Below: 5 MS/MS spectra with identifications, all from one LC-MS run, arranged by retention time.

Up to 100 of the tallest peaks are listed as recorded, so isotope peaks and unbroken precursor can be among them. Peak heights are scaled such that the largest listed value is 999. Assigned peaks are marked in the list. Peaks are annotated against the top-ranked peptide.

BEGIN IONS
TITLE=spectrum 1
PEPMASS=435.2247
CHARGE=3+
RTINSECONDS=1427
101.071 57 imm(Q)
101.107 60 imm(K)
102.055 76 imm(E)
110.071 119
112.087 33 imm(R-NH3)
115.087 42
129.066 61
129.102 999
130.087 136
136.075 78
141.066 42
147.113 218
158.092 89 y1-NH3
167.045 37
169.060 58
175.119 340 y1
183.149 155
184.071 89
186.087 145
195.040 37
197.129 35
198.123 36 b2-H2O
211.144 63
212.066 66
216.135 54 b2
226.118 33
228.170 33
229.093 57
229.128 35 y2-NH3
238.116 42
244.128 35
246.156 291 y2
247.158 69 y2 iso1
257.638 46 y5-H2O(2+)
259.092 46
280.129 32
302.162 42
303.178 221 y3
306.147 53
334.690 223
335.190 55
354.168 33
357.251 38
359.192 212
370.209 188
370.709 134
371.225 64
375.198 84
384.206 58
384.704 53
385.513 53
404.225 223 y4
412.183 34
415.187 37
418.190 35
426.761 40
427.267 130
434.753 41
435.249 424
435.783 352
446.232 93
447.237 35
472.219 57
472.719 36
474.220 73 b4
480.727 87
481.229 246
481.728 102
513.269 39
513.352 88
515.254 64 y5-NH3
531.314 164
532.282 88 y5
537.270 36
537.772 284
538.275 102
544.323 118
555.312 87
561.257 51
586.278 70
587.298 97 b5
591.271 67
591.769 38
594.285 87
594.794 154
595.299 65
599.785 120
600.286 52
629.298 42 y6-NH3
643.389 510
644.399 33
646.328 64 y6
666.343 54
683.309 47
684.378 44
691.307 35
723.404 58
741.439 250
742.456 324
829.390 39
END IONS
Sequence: SKEEIANQTGAR
Match confidence: firm, 98%
Alternative assignments: nothing close
Chemical formula: C52H90N18O21 | Explained intensity: 19% | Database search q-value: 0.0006

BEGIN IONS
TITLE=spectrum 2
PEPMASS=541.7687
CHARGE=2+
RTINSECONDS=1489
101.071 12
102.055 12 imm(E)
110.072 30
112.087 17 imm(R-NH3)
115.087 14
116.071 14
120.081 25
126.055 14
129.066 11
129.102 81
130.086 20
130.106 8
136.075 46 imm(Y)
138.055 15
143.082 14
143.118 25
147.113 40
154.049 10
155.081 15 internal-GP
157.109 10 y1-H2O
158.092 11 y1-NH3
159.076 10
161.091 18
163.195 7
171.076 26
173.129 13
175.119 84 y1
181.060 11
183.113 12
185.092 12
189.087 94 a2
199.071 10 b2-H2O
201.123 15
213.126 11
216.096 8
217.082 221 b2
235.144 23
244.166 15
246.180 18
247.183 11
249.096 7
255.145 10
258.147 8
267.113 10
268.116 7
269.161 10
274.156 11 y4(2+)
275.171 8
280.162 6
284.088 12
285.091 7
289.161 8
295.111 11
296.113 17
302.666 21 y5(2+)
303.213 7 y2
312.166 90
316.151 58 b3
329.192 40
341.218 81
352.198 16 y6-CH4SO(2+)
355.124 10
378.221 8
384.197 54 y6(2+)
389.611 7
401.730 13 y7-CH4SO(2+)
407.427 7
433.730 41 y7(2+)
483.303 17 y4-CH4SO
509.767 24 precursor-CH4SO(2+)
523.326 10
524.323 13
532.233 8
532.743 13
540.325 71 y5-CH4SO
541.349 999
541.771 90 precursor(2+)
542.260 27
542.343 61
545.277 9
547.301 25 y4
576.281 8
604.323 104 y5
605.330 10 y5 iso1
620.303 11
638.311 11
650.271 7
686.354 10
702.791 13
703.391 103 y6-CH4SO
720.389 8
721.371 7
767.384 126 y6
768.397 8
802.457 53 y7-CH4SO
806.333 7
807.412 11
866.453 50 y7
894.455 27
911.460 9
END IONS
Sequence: SEVYGPM[+15.9949]KR
Match confidence: firm, 99%
Alternative assignments: nothing close
Chemical formula: C46H75N13O15S | Explained intensity: 39% | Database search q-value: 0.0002

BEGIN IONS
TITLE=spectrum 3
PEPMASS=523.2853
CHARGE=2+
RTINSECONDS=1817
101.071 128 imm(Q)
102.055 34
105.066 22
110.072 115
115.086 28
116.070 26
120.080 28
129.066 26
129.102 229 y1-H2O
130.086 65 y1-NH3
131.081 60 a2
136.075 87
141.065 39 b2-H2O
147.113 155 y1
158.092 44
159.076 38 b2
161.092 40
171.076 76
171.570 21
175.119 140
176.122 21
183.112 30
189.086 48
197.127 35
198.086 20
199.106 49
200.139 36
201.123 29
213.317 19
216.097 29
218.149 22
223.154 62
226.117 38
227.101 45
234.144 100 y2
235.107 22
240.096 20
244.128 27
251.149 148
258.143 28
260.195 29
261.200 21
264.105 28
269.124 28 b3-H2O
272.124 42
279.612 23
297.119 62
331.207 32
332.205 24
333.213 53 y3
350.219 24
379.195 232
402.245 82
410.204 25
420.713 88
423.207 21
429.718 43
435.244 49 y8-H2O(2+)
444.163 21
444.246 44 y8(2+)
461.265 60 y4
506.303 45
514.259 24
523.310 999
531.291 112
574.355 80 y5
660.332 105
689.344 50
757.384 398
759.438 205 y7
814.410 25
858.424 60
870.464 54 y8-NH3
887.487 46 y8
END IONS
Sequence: ASQGQLQVSK
Match confidence: firm, 99%
Alternative assignments: nothing close
Chemical formula: C43H76N14O16 | Explained intensity: 26% | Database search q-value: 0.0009

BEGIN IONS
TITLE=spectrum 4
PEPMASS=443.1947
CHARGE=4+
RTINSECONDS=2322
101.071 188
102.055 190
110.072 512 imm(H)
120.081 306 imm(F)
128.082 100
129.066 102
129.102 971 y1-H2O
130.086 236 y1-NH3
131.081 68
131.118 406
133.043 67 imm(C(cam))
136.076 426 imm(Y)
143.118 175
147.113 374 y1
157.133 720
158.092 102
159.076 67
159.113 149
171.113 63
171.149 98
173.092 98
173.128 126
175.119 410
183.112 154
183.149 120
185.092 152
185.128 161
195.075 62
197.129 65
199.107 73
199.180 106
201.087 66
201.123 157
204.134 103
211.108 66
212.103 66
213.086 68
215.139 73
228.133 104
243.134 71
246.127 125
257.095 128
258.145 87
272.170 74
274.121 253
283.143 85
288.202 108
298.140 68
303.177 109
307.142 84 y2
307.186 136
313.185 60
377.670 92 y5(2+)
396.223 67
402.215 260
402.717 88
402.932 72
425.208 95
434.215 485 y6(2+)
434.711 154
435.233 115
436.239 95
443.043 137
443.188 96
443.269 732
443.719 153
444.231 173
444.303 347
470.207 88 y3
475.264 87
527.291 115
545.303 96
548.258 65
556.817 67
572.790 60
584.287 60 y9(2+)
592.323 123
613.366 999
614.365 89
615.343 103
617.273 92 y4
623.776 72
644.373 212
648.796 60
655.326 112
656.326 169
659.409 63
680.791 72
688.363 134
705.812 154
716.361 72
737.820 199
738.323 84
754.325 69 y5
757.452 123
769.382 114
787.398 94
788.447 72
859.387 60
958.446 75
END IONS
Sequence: NGM[+15.9949]M[+15.9949]HGDKIHFYC[+57.0215]K
Match confidence: firm, 99%
Alternative assignments: nothing close
Chemical formula: C75H112N22O22S3 | Explained intensity: 24% | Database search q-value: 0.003

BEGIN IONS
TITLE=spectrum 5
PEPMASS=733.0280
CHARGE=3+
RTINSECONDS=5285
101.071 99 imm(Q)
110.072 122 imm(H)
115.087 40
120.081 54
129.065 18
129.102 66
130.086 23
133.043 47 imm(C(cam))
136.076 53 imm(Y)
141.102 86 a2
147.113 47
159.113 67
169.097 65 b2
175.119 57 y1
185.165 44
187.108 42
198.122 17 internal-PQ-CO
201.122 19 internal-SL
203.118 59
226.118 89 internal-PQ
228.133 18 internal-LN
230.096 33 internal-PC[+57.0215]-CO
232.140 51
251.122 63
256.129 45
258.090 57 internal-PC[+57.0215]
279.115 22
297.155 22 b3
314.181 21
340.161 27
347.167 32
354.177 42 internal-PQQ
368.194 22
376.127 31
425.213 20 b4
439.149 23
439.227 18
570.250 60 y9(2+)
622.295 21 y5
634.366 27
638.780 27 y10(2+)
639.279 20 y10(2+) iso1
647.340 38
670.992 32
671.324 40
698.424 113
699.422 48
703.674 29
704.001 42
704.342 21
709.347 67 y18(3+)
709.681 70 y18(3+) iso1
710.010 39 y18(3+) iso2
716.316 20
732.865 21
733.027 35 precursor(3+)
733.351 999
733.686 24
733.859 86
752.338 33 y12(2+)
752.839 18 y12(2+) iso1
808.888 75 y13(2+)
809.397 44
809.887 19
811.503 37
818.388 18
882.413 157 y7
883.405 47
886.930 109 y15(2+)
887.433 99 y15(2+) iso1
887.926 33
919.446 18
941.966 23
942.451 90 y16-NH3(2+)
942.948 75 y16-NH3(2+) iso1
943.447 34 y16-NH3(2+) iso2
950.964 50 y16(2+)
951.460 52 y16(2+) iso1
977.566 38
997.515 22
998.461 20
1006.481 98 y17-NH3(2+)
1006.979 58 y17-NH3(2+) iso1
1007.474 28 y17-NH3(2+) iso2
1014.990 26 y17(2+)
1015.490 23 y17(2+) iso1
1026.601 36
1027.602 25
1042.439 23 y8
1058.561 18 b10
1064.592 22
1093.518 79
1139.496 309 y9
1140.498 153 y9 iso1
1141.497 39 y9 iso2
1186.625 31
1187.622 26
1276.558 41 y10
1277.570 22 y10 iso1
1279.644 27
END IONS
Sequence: APQQGVLNLHPC[+57.0215]PYSSLC[+57.0215]R
Match confidence: firm, 99%
Alternative assignments: nothing close
Chemical formula: C94H149N29O28S2 | Explained intensity: 49% | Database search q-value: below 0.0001

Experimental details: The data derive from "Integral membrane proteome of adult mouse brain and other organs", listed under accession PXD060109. Derived from Mus musculus. The sample: genotype: wild type; material: lung; extract: integral membrane fraction (carbonate-extracted); time: adult. Proteins were proteolysed with trypsin.